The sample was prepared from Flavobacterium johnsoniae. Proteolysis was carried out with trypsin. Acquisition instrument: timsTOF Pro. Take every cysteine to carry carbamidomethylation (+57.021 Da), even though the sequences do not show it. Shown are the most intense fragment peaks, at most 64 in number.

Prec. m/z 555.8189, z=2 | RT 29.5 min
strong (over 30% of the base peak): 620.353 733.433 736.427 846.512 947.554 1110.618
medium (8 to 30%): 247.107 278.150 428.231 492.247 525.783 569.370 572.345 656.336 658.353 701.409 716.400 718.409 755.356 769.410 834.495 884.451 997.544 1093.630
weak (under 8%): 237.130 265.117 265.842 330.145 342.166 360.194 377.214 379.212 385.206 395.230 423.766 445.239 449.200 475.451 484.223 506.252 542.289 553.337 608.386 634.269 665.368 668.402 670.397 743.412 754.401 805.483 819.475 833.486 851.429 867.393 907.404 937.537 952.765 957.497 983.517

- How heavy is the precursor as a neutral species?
  Using (m/z − 1.00728) × 2, the mass is 1109.623 Da.

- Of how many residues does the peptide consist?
  The peptide is 9 residues long.

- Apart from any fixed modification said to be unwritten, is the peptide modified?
  No reportable modification.

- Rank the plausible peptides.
  YTLIKDVMK
Confidence in the match: 0.99

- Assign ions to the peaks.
    247.107 b2-H2O+
  265.117 b2+
  278.150 y2+
  360.194 b3-H2O+
  423.766 y7++
  492.247 y4+
  620.353 y5+
  716.400 b6-H2O+
  733.433 y6+
  805.483 a7+
  833.486 b7+
  846.512 y7+
  947.554 y8+
  1110.618 precursor+

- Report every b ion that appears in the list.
  b2 and b7.

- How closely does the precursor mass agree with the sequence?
  By calculation the m/z is 555.8150, which means an error of +7.0 ppm.

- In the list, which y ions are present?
  y2, y4, y5, y6, y7 and y8.

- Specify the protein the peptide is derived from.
  Chloride channel protein, CIC family (SAMN05444388_11427, A0A1M5UKB4), residues 528 to 536; it is shared, with other genes numbering 1.